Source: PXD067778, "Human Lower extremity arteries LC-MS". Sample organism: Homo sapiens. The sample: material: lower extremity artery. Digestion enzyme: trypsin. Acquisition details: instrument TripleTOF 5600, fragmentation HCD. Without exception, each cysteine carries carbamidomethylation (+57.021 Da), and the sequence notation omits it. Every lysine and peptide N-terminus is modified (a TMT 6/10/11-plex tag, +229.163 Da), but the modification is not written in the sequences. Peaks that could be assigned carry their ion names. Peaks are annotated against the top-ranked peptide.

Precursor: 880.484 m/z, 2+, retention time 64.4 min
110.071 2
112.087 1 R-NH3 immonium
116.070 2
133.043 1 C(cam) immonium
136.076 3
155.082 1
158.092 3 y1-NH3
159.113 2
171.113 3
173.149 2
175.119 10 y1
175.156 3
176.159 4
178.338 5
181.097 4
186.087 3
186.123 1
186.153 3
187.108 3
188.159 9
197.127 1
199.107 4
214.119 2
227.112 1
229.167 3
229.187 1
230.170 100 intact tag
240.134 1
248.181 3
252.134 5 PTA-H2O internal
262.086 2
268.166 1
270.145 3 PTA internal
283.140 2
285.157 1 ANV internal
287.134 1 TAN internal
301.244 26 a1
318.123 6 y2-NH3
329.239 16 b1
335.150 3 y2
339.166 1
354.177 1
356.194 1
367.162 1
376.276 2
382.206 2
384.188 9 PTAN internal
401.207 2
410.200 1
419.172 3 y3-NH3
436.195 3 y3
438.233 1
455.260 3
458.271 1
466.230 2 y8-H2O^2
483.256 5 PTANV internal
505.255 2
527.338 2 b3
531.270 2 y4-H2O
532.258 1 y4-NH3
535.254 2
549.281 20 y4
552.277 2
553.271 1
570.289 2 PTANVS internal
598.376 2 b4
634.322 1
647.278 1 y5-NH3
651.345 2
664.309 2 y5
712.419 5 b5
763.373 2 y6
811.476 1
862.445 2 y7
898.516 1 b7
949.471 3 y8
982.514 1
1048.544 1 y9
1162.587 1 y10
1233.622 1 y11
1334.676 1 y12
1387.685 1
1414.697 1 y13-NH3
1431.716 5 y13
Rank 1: VPTANVSVVDLTCR
Confidence in the match: confident, 99%
Modified residues: only the fixed ones; Formula: C72[13C]4H131N20[15N]O24S; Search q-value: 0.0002; Protein: Glyceraldehyde-3-phosphate dehydrogenase (GAPDH, P04406); Position in protein: 235-248; Precursor neutral mass: 1758.953 Da; Stretches of unproven order: none